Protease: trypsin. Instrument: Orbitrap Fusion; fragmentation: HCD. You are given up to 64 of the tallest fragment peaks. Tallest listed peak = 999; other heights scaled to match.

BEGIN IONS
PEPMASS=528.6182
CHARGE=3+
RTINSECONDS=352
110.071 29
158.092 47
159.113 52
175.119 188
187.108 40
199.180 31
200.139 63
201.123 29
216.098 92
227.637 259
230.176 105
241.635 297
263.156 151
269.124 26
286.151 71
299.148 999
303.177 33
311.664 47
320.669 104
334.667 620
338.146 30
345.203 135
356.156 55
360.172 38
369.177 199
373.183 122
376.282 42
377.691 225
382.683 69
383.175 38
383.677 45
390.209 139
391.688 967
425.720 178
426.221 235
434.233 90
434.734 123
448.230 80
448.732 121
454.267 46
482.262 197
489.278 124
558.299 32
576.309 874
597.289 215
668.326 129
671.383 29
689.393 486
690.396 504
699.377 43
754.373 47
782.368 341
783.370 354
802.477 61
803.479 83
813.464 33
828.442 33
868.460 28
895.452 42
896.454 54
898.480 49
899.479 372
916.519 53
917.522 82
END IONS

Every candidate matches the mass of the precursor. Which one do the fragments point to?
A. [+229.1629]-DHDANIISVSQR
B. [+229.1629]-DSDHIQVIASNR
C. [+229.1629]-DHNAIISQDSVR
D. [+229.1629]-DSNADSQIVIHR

[+229.1629]-DHDANIISVSQR, candidate A.

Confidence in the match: 0.99
Peak identities: imm(H) = 110.071; y1-NH3 = 158.092; int(SV-CO) = 159.113; y1 = 175.119; int(SV) = 187.108; int(IS) = 201.123; int(SQ) = 216.098; b2^2 = 241.635; y2-NH3 = 286.151; b3^2 = 299.148; y2 = 303.177; b4^2 = 334.667; b1 = 345.203; y3-NH3 = 373.183; b5-H2O^2 = 382.683; b5-NH3^2 = 383.175; y3 = 390.209; b5^2 = 391.688; b6^2 = 448.230; a2 = 454.267; b2 = 482.262; y4 = 489.278; y5-H2O = 558.299; y5 = 576.309; b3 = 597.289; b4 = 668.326; y6-H2O = 671.383; y6 = 689.393; a5 = 754.373; b5 = 782.368; y7 = 802.477; b6 = 895.452; y8-NH3 = 899.479; y8 = 916.519